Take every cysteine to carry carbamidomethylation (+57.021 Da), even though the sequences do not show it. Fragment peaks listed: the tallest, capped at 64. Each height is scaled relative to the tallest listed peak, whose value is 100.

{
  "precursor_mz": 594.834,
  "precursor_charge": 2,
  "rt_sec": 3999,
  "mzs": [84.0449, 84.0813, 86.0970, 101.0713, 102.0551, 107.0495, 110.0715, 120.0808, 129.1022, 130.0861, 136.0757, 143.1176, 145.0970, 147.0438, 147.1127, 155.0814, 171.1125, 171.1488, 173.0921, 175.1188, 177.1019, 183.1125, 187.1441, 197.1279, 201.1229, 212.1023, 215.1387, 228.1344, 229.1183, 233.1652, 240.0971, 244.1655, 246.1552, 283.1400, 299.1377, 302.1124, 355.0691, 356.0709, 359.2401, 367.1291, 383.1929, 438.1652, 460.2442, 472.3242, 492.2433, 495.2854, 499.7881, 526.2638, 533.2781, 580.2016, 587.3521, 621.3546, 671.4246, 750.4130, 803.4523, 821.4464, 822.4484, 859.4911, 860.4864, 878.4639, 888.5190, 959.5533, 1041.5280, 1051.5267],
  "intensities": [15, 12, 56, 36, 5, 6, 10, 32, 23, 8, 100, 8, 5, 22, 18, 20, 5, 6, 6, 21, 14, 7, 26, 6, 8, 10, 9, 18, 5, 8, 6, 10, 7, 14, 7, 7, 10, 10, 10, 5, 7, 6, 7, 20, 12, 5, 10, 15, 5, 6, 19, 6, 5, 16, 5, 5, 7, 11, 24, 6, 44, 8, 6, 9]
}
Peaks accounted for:
- 147.1127: y1
- 621.3546: y5
- 888.5190: y8
- 173.0921: b2
- 129.1022: y1-H2O
- 130.0861: y1-NH3
- 499.7881: y9-H2O++
- 155.0814: b2-H2O
- 283.1400: b3-H2O
- 145.0970: a2
- 383.1929: internal PGLD
- 84.0449: immonium Q-NH3
- 84.0813: immonium K-NH3
- 86.0970: immonium L/I
- 101.0713: immonium Q
- 120.0808: immonium F
Best candidate: ATQPGLDIFVK, 90%
Elemental formula: C55H89N13O16; Cleavages seen: 4 of 10; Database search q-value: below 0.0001; From protein: Calpain-A (100119123, A0A7M7QTD1); Taxon: Nasonia vitripennis; Observed mass: 1187.653 Da

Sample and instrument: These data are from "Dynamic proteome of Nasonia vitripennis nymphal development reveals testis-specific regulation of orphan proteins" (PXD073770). Organism(s): Nasonia vitripennis. Proteins were proteolysed with trypsin. Spectrometer: Q Exactive HF.